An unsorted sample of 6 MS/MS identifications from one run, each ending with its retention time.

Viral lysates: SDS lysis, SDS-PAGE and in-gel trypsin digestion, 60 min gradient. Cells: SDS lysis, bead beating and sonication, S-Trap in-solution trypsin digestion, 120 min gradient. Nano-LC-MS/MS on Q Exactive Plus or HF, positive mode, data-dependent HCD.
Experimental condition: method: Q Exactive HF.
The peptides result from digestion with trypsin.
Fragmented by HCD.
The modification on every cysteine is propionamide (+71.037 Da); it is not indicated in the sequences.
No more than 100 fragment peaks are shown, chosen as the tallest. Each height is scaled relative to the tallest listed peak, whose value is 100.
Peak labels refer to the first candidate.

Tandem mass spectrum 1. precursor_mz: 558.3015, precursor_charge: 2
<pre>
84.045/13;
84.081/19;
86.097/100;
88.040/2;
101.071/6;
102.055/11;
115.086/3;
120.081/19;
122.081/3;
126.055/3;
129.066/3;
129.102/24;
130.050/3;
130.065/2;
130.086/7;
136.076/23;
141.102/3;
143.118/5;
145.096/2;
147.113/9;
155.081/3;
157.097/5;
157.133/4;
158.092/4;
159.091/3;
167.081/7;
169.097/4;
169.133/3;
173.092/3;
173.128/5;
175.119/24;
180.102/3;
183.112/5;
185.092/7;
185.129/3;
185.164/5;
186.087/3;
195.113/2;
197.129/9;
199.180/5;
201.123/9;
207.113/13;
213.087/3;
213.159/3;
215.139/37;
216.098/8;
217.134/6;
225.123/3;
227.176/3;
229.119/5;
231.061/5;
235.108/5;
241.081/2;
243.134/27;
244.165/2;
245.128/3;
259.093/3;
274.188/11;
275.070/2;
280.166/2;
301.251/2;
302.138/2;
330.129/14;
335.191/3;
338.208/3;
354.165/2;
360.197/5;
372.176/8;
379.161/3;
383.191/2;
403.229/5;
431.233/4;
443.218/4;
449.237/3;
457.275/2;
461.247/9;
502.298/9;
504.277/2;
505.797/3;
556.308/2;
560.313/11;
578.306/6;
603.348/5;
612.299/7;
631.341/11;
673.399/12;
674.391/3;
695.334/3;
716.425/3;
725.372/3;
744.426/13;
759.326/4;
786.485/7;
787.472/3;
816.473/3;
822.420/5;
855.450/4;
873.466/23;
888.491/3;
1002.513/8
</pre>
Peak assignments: {"86.097": "Imm-L/I", "215.139": "a2", "243.134": "b2", "175.119": "y1", "873.466": "y7", "744.426": "y6", "84.045": "Imm-E-H2O", "102.055": "Imm-E", "274.188": "y2", "631.341": "y5", "502.298": "y4", "372.176": "b3", "1002.513": "y8", "403.229": "y3", "158.092": "y1-NH3", "855.450": "y7-H2O", "225.123": "b2-H2O", "354.165": "b3-H2O"}
Best hit: IEELEVEVR
Confidence: 0.99
tR = 61.0 min

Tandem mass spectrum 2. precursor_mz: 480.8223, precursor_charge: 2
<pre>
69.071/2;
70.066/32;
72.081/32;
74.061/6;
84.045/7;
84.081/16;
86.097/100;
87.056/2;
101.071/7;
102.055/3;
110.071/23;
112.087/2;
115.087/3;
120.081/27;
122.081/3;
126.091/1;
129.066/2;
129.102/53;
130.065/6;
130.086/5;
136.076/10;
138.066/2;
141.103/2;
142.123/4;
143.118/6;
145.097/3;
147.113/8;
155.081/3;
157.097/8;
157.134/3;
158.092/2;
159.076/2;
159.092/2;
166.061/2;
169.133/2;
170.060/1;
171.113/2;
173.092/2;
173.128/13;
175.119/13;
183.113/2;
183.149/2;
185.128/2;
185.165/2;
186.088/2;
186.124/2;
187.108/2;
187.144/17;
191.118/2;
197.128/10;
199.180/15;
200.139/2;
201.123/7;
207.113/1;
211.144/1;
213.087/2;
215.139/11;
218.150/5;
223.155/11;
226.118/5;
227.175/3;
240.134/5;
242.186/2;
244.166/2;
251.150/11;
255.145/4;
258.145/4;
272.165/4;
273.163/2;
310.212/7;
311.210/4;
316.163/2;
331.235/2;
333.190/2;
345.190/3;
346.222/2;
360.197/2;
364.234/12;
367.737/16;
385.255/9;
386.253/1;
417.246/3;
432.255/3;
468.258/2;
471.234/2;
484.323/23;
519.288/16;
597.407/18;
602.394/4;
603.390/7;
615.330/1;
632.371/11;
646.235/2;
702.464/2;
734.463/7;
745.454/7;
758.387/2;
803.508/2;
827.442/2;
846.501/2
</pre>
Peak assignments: {"86.097": "Imm-L/I", "70.066": "Imm-P", "72.081": "Imm-V", "110.071": "Imm-H", "484.323": "y4", "597.407": "y5", "367.737": "y6++", "199.180": "a2", "175.119": "y1", "364.234": "b3", "223.155": "int(IH-CO)", "251.150": "int(IH)", "385.255": "y3", "310.212": "int(VLP)", "734.463": "y6", "255.145": "y2-NH3", "227.175": "b2", "346.222": "b3-H2O", "112.087": "Imm-R-NH3", "158.092": "y1-NH3", "183.149": "int(LP-CO)", "211.144": "int(LP)"}
Best hit: LIHIVLPR
Confidence: 0.95
tR = 76.5 min

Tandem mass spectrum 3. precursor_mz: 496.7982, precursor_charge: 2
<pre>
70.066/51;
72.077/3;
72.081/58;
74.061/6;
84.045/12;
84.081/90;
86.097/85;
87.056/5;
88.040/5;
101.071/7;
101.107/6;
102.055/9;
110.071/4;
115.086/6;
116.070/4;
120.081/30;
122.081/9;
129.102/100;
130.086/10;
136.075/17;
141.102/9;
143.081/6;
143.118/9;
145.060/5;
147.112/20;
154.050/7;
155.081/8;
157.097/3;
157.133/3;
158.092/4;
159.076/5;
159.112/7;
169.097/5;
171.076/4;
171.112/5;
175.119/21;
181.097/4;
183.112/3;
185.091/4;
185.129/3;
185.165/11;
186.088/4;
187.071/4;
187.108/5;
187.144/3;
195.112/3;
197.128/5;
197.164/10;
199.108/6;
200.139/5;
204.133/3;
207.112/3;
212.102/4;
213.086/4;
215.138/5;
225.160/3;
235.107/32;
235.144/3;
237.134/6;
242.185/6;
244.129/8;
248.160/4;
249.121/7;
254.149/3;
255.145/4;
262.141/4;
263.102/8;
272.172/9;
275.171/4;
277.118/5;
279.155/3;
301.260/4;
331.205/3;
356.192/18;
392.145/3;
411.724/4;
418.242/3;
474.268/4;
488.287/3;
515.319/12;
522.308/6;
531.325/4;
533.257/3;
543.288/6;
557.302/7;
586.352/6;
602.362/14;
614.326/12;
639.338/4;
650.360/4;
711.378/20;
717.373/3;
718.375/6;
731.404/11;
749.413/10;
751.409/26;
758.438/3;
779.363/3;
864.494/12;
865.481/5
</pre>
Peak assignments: {"84.081": "Imm-K-NH3", "86.097": "Imm-L/I", "751.409": "y6", "175.119": "y1", "136.075": "Imm-Y", "84.045": "Imm-Q-NH3", "864.494": "y7", "101.071": "Imm-Q", "74.061": "Imm-T", "522.308": "y4", "101.107": "a1", "242.185": "b2", "650.360": "y5", "158.092": "y1-NH3", "225.160": "b2-NH3", "488.287": "p-NH3++"}
Best hit: KLTQYAIR
Confidence: 0.99
tR = 28.8 min

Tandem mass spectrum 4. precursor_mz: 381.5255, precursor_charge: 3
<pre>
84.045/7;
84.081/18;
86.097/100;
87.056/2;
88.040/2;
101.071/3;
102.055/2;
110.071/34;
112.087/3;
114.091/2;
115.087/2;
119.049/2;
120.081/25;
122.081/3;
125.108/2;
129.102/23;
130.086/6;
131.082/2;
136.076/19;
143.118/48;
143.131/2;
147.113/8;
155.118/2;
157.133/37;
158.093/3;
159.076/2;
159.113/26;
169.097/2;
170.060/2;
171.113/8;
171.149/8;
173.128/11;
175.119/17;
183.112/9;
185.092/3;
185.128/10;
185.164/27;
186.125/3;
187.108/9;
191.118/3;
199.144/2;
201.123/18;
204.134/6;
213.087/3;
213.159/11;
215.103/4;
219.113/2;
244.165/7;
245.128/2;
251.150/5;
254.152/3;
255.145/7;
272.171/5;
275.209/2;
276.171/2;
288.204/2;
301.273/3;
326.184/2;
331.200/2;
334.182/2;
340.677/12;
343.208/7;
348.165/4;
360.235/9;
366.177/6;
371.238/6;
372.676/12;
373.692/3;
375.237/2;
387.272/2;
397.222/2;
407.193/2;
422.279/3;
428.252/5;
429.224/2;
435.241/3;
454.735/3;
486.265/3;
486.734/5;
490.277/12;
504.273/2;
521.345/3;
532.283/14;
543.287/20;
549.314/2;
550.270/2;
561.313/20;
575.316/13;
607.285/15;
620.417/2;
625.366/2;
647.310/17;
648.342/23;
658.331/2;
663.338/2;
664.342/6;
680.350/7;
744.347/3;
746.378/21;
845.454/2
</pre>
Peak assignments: {"86.097": "Imm-L/I", "143.118": "a2", "110.071": "Imm-H", "543.287": "y5-CH4SO", "175.119": "y1", "607.285": "y5", "340.677": "y6-CH4SO++", "372.676": "y6++", "171.113": "b2", "680.350": "y6-CH4SO", "366.177": "int(DLH)", "371.238": "y3-CH4SO", "486.734": "y8++", "158.093": "y1-NH3", "454.735": "y8-CH4SO++", "435.241": "y3", "744.347": "y6", "486.265": "y4-CH4SO", "112.087": "Imm-R-NH3", "429.224": "y7++", "88.040": "Imm-D", "397.222": "y7-CH4SO++", "550.270": "y4"}
Best hit: AVDLHGDLM(ox)R
Confidence: 0.99
tR = 32.5 min

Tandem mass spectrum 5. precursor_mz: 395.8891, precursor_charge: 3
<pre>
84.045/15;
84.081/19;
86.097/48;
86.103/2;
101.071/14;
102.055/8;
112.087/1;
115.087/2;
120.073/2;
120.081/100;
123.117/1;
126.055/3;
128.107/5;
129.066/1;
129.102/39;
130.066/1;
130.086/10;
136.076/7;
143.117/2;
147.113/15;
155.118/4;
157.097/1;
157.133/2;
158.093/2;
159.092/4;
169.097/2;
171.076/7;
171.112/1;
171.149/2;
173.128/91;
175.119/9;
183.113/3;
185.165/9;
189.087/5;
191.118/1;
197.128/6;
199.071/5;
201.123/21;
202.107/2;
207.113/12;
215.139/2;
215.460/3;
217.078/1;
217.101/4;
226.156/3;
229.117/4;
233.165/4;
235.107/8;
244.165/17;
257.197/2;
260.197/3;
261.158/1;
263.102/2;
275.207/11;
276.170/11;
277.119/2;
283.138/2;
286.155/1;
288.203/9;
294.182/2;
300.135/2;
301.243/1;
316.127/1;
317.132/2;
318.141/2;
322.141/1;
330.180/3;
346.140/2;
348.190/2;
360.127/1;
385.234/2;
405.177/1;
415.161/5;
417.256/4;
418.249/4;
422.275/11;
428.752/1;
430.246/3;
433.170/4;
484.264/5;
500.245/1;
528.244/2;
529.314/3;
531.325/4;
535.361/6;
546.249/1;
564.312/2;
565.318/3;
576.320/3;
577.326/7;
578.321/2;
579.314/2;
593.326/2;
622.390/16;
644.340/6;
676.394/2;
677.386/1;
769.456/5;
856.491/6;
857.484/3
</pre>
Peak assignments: {"120.081": "Imm-F", "173.128": "a2", "86.097": "Imm-L/I", "129.102": "y1-H2O", "201.123": "b2", "84.081": "Imm-K-NH3", "622.390": "y5", "147.113": "y1", "84.045": "Imm-E-H2O", "207.113": "int(SF-CO)", "422.275": "y3", "276.170": "int(FK)", "275.207": "y2", "130.086": "y1-NH3", "102.055": "Imm-E", "235.107": "int(SF)", "535.361": "y4", "856.491": "y7", "769.456": "y6", "484.264": "y8-H2O++", "229.117": "int(VE)", "233.165": "int(LF-CO)", "330.180": "int(FSL-H2O)", "183.113": "b2-H2O", "257.197": "y2-H2O", "348.190": "int(FSL)", "593.326": "p++", "385.234": "y6++", "428.752": "y7++", "322.141": "int(SFS)", "546.249": "b5-H2O", "261.158": "int(LF)"}
Best hit: TVESFSLFKK
Confidence: 0.99
tR = 70.2 min

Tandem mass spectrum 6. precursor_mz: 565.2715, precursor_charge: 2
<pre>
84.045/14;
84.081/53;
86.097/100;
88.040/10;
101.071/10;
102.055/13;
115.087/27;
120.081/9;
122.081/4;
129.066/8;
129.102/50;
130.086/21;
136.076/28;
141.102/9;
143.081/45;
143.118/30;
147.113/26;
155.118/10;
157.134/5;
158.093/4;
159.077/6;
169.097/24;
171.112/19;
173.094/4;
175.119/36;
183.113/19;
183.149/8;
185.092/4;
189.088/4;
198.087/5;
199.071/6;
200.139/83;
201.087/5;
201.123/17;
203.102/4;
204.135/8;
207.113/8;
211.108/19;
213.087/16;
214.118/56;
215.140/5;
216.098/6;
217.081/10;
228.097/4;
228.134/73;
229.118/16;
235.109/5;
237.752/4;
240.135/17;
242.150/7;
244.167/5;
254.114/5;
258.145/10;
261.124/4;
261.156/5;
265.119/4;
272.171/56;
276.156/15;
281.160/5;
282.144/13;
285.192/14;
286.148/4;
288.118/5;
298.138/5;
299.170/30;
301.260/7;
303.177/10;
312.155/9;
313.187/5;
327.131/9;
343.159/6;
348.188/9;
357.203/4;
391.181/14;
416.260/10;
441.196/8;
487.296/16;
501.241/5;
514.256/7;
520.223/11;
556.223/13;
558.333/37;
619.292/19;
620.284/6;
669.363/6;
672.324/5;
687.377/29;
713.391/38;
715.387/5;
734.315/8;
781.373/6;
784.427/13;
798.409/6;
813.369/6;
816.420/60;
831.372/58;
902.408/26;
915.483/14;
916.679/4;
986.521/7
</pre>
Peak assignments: {"86.097": "Imm-L/I", "200.139": "a2", "228.134": "b2", "831.372": "y7", "84.081": "Imm-K-NH3", "129.102": "y1-H2O", "299.170": "b3", "902.408": "y8", "147.113": "y1", "130.086": "y1-NH3", "211.108": "b2-NH3", "619.292": "y5", "276.156": "y2", "84.045": "Imm-E-H2O", "391.181": "y3", "282.144": "b3-NH3", "556.223": "int(PDVED)", "102.055": "Imm-E", "520.223": "y4", "258.145": "y2-H2O", "88.040": "Imm-D", "312.155": "int(PDV)", "734.315": "y6", "441.196": "int(PDVE)", "281.160": "b3-H2O"}
Best hit: NLAPDVEDEK
Confidence: 0.99
tR = 30.4 min